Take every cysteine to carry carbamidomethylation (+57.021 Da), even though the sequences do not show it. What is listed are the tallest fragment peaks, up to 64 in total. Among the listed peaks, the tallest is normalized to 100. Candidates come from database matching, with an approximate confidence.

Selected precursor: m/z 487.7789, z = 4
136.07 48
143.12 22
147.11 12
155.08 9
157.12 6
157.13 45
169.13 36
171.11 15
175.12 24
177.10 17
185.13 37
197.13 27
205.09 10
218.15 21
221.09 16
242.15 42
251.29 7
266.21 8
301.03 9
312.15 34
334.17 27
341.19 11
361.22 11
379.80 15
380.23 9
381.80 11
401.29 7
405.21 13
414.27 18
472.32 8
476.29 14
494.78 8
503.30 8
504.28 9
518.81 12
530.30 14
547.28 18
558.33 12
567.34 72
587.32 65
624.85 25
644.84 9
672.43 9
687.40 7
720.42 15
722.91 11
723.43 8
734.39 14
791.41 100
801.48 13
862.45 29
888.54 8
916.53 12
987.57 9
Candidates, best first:
1. YGLAVPVDPSRPPGKPVAK 0.99
Share of listed intensity explained: 36%
Cleavages seen: 10 of 18
Protein: Putative Extracellular ligand-binding receptor (NITMOv2_3703, A0A0K2GGK7)
Location: 471-489
Species: Nitrospira moscoviensis
Fragment annotation: 147.11 (y1) | 218.15 (y2) | 414.27 (y4) | 518.81 (y10++) | 567.34 (y11++) | 624.85 (y12++) | 722.91 (y14++) | 221.09 (b2) | 334.17 (b3) | 405.21 (b4) | 504.28 (b5) | 558.33 (y11-H2O++) | 242.15 (internal-GLA) | 312.15 (internal-PVD) | 341.19 (internal-PSR) | 380.23 (internal-PPGK) | 136.07 (imm. Y)

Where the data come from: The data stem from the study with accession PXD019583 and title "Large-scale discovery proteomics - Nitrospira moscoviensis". Taxonomy: Nitrospira moscoviensis. The peptides result from digestion with trypsin. Note that the instrument was Q Exactive.